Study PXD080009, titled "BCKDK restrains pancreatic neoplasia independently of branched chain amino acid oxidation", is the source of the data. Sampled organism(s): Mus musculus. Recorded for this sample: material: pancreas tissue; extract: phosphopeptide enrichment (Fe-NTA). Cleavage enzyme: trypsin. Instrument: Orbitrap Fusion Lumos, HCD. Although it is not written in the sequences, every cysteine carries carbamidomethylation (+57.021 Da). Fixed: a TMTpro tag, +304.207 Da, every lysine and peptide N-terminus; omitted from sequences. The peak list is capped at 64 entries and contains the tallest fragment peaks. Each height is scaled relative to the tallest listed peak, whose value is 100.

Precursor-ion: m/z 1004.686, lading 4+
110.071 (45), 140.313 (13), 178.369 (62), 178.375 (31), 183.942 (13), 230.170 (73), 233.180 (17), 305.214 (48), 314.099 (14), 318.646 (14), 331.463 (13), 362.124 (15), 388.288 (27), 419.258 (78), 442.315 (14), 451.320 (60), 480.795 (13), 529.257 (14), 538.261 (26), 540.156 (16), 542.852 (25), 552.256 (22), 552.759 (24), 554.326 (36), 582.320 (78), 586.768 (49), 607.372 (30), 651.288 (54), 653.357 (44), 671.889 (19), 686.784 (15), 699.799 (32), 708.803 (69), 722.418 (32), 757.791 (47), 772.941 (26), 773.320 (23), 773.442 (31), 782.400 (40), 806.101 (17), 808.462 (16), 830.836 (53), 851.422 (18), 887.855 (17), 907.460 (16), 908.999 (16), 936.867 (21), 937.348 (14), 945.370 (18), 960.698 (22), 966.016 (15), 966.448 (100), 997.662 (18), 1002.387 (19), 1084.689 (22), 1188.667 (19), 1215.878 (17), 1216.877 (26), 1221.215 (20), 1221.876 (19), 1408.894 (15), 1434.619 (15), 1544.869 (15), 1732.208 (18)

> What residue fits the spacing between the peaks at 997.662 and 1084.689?
Subtraction gives 87.027, which matches the residue mass of serine (S) (87.032).

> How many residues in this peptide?
The peptide has 26 residues.

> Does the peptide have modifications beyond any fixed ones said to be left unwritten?
Yes, the peptide bears phosphorylation on S5 and phosphorylation on S8.

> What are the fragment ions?
ion	m/z
y1	451.320
y2(2+)	442.315
y3	997.662
y4	1084.689
y4(2+)	542.852
y5(2+)	607.372
y6(2+)	671.889
y7(2+)	722.418
y8	1544.869
y8(2+)	772.941
y9(2+)	808.462
y11(2+)	908.999
y12(2+)	966.016
b1	419.258
b2	582.320
b3	653.357
b4	782.400
b5-H3PO4	851.422
b6-H3PO4	966.448
b7-H3PO4(2+)	552.256
b10-H3PO4(2+)	757.791
a2	554.326
imm. H	110.071
whole tag	305.214
b7-H3PO4(2+) isotope	552.759
y8(2+) isotope	773.442

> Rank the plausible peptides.
1. NYAES[Phospho]DHS[Phospho]EDEDNDNNSATTEESNKK: 0.99

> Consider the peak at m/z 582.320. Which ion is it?
The peak at m/z 582.320 comes from b2, that is, the first 2 residues (NY), charge 1+.

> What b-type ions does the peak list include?
b1, b2, b3 and b4.

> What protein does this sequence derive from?
Arginine-glutamic acid dipeptide repeats protein (Rere, Q80TZ9), residues 49 to 74.

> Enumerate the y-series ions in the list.
y1, y2, y3, y4, y5, y6, y7, y8, y9, y11 and y12.